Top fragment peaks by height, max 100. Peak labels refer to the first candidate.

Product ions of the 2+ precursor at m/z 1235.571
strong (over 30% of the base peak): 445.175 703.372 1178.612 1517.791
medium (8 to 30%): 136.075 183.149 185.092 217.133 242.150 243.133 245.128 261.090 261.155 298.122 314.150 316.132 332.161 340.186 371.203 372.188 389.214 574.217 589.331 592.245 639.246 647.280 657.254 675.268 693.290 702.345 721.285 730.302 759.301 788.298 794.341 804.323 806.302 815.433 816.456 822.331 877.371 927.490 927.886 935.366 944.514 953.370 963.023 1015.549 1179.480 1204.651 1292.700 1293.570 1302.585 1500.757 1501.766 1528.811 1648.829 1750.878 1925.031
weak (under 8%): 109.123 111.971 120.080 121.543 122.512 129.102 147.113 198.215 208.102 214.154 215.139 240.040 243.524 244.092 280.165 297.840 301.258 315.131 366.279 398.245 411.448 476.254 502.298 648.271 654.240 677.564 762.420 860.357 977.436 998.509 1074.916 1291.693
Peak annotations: 147.113 y(1) +K, 261.155 y(2) +N, 389.214 y(3) +Q, 502.298 y(4) +I, 589.331 y(5) +S, 703.372 y(6) +N, 816.456 y(7) +L, 944.514 y(8) +Q, 1015.549 y(9) +A, 1178.612 y(10) +Y, 1291.693 y(11) +I, 1517.791 y(13) +PE, 1648.829 y(14) +M, 245.128 b(2) +FP, 332.161 b(3) +S, 592.245 b(5) +ME, 721.285 b(6) +E, 822.331 b(7) +T, 953.370 b(8) +M, 1179.480 b(10) +PE, 129.102 y(1)-18, 371.203 y(3)-18, 372.188 y(3)-17, 927.490 y(8)-17, 1500.757 y(13)-17, 314.150 b(3)-18, 804.323 b(7)-18, 935.366 b(8)-18, 217.133 a(2), 693.290 a(6), 794.341 a(7), 185.092 internal PS, 214.154 internal QL-28, 215.139 internal EI-28, 242.150 internal QL, 243.133 internal EI, 261.090 internal ME, 298.122 internal PSM-18, 316.132 internal PSM, 340.186 internal PEI, 445.175 internal PSME, 574.217 internal PSMEE, 675.268 internal PSMEET, 702.345 internal PEIYAQ, 120.080 imm F, 136.075 imm Y, 1292.700 y(11)+i, 1501.766 y(13)-17+i
Peptide matches:
#1 FPSMEETMPEIYAQLNSIQNK - 90%
Calculated mass: 2469.1556 Da; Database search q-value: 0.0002; Organism: Prevotella intermedia; Observed mass: 2469.127 Da; Residues the ladder does not order: F1-P2, M4-E5, P9-E10

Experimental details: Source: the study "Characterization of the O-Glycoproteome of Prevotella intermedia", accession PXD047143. Organism of origin: Prevotella intermedia ATCC 25611 = DSM 20706. The sample: strain: ATCC 25611. enzyme=trypsin. Spectra were acquired on Orbitrap Fusion Lumos.